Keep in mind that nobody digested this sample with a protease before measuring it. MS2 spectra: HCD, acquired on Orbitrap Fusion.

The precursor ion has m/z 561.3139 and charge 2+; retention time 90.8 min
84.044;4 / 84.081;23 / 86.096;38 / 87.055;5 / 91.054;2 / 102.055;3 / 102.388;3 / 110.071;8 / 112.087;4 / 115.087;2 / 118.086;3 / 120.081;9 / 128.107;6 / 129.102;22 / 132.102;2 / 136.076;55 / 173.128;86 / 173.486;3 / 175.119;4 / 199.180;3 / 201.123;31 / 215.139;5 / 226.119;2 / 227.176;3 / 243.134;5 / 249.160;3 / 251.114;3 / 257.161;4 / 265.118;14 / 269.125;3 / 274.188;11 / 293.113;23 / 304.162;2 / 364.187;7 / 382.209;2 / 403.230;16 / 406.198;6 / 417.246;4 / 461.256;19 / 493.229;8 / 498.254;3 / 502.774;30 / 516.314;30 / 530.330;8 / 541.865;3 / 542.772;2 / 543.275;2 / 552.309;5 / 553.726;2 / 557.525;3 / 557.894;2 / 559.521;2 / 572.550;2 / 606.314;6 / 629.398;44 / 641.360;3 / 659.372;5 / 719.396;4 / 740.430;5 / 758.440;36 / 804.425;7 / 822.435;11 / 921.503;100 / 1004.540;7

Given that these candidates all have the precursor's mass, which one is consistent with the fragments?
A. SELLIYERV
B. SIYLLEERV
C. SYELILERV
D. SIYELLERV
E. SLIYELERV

The peptide is SIYELLERV (D).

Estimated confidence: high
Explained peaks: 84.044 = imm(E-18), 86.096 = imm(L/I), 102.055 = imm(E), 112.087 = imm(R-17), 118.086 = y1, 136.076 = imm(Y), 173.128 = a2, 199.180 = internal LL-28, 201.123 = b2, 215.139 = internal EL-28, 227.176 = internal LL, 243.134 = internal EL, 257.161 = y2-17, 265.118 = internal YE-28, 274.188 = y2, 293.113 = internal YE, 364.187 = b3, 403.230 = y3, 406.198 = internal IYE, 461.256 = y7^2, 493.229 = b4, 502.774 = b8^2, 516.314 = y4, 552.309 = prec-18^2, 606.314 = b5, 629.398 = y5, 719.396 = b6, 740.430 = y6-18, 758.440 = y6, 921.503 = y7, 1004.540 = b8